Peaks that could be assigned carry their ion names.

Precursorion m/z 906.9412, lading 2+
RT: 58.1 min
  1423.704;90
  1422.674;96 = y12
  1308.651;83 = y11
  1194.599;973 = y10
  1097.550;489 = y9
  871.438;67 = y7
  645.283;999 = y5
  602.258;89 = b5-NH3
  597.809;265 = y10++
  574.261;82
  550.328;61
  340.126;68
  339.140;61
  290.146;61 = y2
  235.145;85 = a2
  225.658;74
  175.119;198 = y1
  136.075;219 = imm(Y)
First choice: YVQNNPPELIPEEDR
Match probability: 99%
Modifications: none; Intensity explained: 89%; Bonds covered: 8 of 14; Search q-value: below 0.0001; Protein match: Acetylornithine deacetylase (LOC101267549, A0A3Q7HTY1); Taxon: Solanum lycopersicum; Precursor neutral mass: 1811.868 Da; Order not shown by the fragments: Y1-Q3, P7-E8, P11-E13

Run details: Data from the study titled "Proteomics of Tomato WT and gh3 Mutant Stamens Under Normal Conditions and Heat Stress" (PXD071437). Sample species: Solanum lycopersicum. The sample: strain: Micro-Tom; material: stamens from 10 mm floral buds. The proteins were cleaved with trypsin. The experiment used Q Exactive as its mass spectrometer.